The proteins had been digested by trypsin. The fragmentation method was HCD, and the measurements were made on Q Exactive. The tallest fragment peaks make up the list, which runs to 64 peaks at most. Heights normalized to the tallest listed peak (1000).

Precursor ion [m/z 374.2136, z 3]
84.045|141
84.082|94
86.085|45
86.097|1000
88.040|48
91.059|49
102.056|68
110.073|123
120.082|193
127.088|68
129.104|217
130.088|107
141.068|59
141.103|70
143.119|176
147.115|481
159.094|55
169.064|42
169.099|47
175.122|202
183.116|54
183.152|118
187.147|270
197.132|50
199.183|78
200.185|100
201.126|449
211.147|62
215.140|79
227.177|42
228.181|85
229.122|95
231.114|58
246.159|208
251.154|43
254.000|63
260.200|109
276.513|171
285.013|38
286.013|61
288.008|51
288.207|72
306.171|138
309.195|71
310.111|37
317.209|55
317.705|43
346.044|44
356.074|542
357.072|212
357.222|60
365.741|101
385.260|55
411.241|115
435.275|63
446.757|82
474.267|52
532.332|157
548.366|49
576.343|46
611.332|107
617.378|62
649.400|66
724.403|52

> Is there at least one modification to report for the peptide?
Nope.

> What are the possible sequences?
* DLAPLHLDAR (very strong)

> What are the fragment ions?
  86.097 imm L/I
  201.126 a2+
  246.159 y2+
  175.122 y1+
  306.171 y5++
  110.073 imm H
  411.241 y7++
  611.332 y5+
  229.122 b2+
  446.757 y8++
  474.267 y4+
  724.403 y6+
  88.040 a1+

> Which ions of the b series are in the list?
b2.

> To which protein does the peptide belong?
General transcription factor 3C polypeptide 3 (GTF3C3, Q9Y5Q9), residues 484 to 493.

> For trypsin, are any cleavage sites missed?
There are none.

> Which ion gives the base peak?
The signal at m/z 86.097 corresponds to imm L/I, namely the immonium ion of leucine or isoleucine.